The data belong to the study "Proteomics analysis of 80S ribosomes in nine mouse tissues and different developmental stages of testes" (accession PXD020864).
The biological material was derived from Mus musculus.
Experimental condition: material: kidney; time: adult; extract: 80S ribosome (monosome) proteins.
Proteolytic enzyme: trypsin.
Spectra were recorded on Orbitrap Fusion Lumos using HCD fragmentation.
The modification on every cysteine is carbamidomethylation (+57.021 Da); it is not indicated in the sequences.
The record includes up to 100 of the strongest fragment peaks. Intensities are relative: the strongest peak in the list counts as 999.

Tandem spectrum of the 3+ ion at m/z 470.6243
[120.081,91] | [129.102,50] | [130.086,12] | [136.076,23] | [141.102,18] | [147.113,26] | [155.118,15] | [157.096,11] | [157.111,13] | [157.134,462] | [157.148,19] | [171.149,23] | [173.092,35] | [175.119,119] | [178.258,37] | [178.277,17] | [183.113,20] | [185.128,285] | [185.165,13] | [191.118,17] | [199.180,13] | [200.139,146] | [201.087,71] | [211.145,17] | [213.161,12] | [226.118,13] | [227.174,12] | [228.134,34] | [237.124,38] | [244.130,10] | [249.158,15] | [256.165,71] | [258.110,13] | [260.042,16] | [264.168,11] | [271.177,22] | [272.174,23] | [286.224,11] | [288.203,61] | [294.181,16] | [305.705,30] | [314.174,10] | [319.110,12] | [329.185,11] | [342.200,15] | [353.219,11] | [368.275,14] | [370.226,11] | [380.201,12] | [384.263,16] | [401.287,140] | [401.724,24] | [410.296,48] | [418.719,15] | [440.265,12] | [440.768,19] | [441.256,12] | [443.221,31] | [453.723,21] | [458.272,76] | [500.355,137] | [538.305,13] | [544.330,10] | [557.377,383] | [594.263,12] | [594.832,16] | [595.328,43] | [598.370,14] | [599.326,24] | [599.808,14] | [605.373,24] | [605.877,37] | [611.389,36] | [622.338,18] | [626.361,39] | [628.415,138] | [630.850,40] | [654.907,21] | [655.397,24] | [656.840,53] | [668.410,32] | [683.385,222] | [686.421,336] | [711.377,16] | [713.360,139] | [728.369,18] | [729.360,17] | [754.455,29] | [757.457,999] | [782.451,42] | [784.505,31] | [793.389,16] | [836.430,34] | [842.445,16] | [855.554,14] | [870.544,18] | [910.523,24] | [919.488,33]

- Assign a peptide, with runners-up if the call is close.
  RLSTPAGVQVILR
Confidence in the match: 99%

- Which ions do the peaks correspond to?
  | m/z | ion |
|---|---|
| 175.12 | y(1) |
| 288.20 | y(2) |
| 401.29 | y(3) |
| 500.36 | y(4) |
| 628.42 | y(5) |
| 784.51 | y(7) |
| 458.27 | b(4) |
| 626.36 | b(6) |
| 683.39 | b(7) |
| 342.20 | b(7)(2+) |
| 782.45 | b(8) |
| 271.18 | y(2)-17 |
| 384.26 | y(3)-17 |
| 611.39 | y(5)-17 |
| 440.27 | b(4)-18 |
| 538.31 | b(5)-17 |
| 598.37 | a(6) |
| 754.46 | a(8) |
| 226.12 | int. PAG |
| 228.13 | int. AGV |